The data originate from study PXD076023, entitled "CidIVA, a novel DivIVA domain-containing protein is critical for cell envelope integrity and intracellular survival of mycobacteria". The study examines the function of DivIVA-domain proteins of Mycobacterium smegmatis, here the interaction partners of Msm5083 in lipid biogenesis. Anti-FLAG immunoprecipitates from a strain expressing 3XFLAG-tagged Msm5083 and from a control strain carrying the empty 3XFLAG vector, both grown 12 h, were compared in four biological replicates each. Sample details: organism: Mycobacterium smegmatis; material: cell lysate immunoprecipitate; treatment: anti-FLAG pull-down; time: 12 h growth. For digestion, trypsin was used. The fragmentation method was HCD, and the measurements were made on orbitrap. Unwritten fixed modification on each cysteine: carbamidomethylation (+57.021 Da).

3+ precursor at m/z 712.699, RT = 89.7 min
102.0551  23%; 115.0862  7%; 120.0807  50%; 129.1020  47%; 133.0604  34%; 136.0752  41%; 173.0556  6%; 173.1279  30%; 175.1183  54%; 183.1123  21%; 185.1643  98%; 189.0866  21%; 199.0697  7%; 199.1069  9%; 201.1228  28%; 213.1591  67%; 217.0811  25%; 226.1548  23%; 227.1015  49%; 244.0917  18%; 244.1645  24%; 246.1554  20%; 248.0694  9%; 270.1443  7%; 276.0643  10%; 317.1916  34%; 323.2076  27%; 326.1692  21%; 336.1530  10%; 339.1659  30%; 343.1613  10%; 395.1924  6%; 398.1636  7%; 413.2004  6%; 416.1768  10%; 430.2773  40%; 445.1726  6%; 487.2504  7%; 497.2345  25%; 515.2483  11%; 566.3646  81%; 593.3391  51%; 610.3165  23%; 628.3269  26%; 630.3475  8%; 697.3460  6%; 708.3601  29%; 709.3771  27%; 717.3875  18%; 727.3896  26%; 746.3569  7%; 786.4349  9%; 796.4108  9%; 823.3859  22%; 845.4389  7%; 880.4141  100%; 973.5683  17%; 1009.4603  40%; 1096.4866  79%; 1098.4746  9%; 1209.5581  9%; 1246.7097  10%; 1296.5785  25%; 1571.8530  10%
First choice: LVTAGGEVLSLSEGDDYLAAR (99%)
PTMs: none
Molecular formula: C92H150N24O34
Theoretical neutral mass: 2135.0746 Da
Matched intensity: 58%
Precursor neutral mass: 2135.075 Da
Stretches of unproven order: L1-V2, T3-E7, L9-S10
Peak assignments: 175.1183 [y1 +R]; 246.1554 [y2 +A]; 317.1916 [y3 +A]; 430.2773 [y4 +L]; 593.3391 [y5 +Y]; 708.3601 [y6 +D]; 823.3859 [y7 +D]; 880.4141 [y8 +G]; 1009.4603 [y9 +E]; 1096.4866 [y10 +S]; 1209.5581 [y11 +L]; 213.1591 [b2 +LV]; 628.3269 [b7]; 727.3896 [b8 +V]; 610.3165 [b7-18]; 185.1643 [a2]; 173.0556 [internal GD]; 173.1279 [internal VT-28]; 183.1123 [internal VT-18]; 189.0866 [internal SE-28]; 199.0697 [internal SE-18]; 201.1228 [internal VT]; 217.0811 [internal SE]; 244.0917 [internal GGE]; 343.1613 [internal GGEV]; 102.0551 [immonium E]; 136.0752 [immonium Y]